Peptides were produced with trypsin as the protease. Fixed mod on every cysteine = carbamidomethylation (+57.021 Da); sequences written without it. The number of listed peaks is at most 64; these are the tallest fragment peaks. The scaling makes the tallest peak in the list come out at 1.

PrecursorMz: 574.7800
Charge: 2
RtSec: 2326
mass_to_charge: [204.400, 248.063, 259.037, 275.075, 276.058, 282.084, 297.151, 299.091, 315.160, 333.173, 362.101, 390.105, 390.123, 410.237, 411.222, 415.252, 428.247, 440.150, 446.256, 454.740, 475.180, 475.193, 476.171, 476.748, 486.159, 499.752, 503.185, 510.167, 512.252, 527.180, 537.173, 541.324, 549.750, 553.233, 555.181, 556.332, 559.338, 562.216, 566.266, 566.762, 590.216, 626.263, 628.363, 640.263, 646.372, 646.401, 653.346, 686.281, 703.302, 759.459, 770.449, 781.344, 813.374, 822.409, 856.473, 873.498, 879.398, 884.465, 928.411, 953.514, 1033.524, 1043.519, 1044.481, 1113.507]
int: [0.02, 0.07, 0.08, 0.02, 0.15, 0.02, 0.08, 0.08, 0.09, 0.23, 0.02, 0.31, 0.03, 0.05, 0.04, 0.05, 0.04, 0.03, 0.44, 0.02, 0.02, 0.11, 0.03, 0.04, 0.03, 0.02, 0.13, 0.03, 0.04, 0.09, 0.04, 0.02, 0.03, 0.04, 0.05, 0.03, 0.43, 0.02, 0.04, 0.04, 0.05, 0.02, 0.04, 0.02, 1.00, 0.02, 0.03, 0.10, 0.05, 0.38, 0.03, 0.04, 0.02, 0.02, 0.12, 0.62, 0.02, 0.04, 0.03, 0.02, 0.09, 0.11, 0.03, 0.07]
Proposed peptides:
1) DCNLSLLEGK - confident, 99%
Modified residues: only the fixed ones
Molecular formula: C47H81N13O18S
Bond coverage: 7 of 9
Peaks accounted for: 248.063 (a2); 276.058 (b2); 315.160 (y3-H2O); 333.173 (y3); 390.105 (b3); 428.247 (y4-H2O); 446.256 (y4); 475.193 (a4); 486.159 (b4-NH3); 503.185 (b4); 541.324 (y5-H2O); 559.338 (y5); 566.266 (prec-NH3^2+); 590.216 (b5); 628.363 (y6-H2O); 646.372 (y6); 686.281 (b6-NH3); 703.302 (b6); 759.459 (y7); 856.473 (y8-NH3); 873.498 (y8); 928.411 (b8-NH3); 1033.524 (y9)